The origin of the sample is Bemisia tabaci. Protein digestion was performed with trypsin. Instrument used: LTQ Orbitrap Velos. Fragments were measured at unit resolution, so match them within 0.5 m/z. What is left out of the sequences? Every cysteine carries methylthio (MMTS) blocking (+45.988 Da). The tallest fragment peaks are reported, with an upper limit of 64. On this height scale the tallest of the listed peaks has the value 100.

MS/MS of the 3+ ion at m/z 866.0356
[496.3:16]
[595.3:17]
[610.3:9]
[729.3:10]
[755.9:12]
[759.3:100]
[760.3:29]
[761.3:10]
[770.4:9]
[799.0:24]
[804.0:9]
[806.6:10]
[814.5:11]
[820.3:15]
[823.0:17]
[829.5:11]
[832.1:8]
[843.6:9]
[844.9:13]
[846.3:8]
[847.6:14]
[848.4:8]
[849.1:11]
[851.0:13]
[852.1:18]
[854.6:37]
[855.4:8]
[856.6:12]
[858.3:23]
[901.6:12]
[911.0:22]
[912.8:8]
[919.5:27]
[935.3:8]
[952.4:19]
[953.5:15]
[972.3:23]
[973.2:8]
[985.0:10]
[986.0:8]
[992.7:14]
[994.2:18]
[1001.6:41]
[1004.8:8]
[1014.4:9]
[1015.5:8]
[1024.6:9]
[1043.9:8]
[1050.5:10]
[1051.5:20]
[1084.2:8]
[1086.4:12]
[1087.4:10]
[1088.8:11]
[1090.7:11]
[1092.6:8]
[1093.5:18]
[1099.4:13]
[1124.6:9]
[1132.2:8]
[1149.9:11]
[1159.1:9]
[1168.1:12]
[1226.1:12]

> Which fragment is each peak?
496.3 y4, 610.3 y5, 759.3 y6, 858.3 y7, 972.3 y8, 1086.4 y9, 823.0 y13^2, 1001.6 y16^2, 595.3 b5, 952.4 b8, 755.9 b12^2, 919.5 b15^2, 1168.1 b19^2, 985.0 b16-H2O^2, 760.3 y6 isotope, 973.2 y8 isotope, 1087.4 y9 isotope

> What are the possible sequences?
KFSTMPFLFCDFNNVCNYASR
Certainty: 99%

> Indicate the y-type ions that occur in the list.
y4, y5, y6, y7, y8, y9, y13 and y16.

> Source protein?
Collagen IV NC1 domain-containing protein (BEMITA_LOCUS2106, A0A9P0G1N5), residues 1638 to 1658.